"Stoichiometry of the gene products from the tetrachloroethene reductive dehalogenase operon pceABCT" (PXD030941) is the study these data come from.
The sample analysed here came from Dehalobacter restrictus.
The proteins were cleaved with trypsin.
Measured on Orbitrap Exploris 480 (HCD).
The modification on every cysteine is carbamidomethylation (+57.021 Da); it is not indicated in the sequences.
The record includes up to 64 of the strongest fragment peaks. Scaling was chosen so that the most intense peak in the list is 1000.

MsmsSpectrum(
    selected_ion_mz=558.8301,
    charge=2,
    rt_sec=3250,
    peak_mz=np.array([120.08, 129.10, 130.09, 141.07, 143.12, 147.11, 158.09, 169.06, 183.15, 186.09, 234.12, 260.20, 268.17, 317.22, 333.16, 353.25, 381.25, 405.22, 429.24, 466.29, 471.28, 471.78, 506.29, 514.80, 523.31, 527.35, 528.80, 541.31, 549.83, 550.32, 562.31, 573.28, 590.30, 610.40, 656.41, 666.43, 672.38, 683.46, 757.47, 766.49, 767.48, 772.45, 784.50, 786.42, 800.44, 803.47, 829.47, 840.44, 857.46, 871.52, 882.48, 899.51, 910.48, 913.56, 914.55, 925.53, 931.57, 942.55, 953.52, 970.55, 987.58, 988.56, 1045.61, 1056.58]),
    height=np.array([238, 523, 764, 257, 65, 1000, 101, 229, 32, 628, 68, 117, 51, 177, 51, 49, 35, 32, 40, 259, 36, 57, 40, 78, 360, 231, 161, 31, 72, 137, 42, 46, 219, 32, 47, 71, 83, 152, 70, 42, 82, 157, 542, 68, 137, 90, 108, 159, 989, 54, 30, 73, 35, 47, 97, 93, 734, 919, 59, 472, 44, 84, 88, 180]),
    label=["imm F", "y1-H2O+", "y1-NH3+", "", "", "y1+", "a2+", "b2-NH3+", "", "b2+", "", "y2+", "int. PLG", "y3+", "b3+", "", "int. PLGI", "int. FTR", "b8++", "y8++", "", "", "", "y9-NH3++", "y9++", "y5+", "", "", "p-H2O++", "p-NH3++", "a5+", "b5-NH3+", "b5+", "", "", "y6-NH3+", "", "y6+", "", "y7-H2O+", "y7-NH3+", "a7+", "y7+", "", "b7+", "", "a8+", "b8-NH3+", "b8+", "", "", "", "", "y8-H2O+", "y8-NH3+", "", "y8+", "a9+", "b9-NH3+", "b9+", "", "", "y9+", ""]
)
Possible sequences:
- ANFTRPLGIK: 99%
PTMs: none
Chemical formula: C51H85N15O13
Calculated mass: 1115.6451 Da
Intensity explained: 85%
Cleavages seen: 8 of 9
From protein: Sulfide/dihydroorotate dehydrogenase-like FAD/NAD-binding protein (GQ588_06905, A0A857DI46)
Location: 197-206
Organism: Dehalobacter restrictus
Neutral mass: 1115.646 Da
Specificity: one end was not made by the enzyme